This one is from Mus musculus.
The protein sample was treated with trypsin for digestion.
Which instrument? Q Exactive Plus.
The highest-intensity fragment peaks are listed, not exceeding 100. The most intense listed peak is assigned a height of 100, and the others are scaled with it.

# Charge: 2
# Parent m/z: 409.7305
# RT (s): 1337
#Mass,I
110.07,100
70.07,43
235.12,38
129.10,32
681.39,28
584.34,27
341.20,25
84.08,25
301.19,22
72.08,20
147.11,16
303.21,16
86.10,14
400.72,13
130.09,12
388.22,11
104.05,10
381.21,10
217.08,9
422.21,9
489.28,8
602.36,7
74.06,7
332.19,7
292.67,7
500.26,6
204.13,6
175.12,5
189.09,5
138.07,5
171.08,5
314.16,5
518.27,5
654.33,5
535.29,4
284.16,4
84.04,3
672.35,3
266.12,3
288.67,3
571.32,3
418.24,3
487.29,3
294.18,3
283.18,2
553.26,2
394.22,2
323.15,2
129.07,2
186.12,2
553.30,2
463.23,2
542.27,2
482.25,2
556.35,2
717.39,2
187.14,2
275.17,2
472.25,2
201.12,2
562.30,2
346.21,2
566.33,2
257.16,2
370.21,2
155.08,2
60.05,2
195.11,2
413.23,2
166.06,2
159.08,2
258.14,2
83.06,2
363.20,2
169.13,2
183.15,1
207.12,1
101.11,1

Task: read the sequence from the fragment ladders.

Precursor m/z 409.7305, charge 2+, neutral mass 817.446 Da.

The y series goes from the C-terminus, and its starting value is water plus a proton (19.018):
y1 147.11: +128.09 = K
y2 204.13: +57.02 = G
y3 301.19: +97.06 = P
y4 388.22: +87.03 = S
y5 487.29: +99.07 = V
y6 584.34: +97.05 = P
y7 681.39: +97.05 = P
Delta (MH+ - last y): 137.06 = H

For the b series, read from the N-terminus and start from a proton (1.007):
b2 235.12: +234.11 = a mass that would fit A + Y, or F + S, or H + P
b ion 518.27: +283.15 = a mass that would fit P + W
b ion 672.35: +154.08 = a mass that would fit G + P
MH+ - H2O - last b ion: 128.09 = K

The matched peptide reads HPPVSPGK and has a calculated mass of 817.445 Da.

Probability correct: 99%
Fragment assignments:
147.11 → y1
204.13 → y2
301.19 → y3
388.22 → y4
487.29 → y5
584.34 → y6
292.67 → y6++
681.39 → y7
341.20 → y7++
235.12 → b2
518.27 → b5
672.35 → b7
129.10 → y1-H2O
130.09 → y1-NH3
186.12 → y2-H2O
283.18 → y3-H2O
284.16 → y3-NH3
370.21 → y4-H2O
566.33 → y6-H2O
332.19 → y7-H2O++
314.16 → b3-H2O
413.23 → b4-H2O
500.26 → b5-H2O
654.33 → b7-H2O
207.12 → a2
400.72 → p-H2O++
155.08 → internal PG
195.11 → internal PP
294.18 → internal PPV
381.21 → internal PPVS
535.29 → internal PPVSPG
60.05 → imm S
70.07 → imm P
72.08 → imm V
84.08 → imm K-NH3
101.11 → imm K
110.07 → imm H